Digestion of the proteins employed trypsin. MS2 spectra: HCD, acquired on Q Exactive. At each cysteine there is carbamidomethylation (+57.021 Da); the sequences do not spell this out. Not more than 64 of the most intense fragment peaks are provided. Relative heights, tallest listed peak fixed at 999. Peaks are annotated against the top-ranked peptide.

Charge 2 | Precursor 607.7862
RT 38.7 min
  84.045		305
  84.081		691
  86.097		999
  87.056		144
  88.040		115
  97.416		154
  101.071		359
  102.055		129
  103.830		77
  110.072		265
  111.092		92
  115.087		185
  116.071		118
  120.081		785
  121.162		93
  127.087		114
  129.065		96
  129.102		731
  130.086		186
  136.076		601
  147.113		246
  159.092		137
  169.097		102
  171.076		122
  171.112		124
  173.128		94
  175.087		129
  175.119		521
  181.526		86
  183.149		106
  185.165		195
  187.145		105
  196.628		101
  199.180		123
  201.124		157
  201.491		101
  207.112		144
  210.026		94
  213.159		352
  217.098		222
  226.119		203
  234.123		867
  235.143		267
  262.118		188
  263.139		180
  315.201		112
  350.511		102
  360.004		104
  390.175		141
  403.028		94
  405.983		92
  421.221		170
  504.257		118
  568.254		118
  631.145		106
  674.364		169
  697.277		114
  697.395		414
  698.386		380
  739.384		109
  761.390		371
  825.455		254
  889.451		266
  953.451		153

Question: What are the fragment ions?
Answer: 175.119 y1; 421.221 y3; 568.254 y4; 953.451 y8; 262.118 b2; 390.175 b3; 504.257 y4-CH4SO; 674.364 y6-CH4SO; 761.390 y7-CH4SO; 889.451 y8-CH4SO; 87.056 a1; 234.123 a2; 84.045 imm(Q-NH3); 86.097 imm(L/I); 101.071 imm(Q); 120.081 imm(F)

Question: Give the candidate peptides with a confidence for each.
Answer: NFQSGLM(ox)M(ox)VR
Posterior probability: 0.95

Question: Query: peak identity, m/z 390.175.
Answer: The ion b3 gives the peak at m/z 390.175; it corresponds to the first 3 residues (NFQ), charge 1+.

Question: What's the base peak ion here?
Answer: m/z 86.097 is due to imm(L/I), that is, the immonium ion of leucine or isoleucine.

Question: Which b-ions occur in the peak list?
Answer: b2 and b3.

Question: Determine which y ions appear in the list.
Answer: y1, y3, y4 and y8.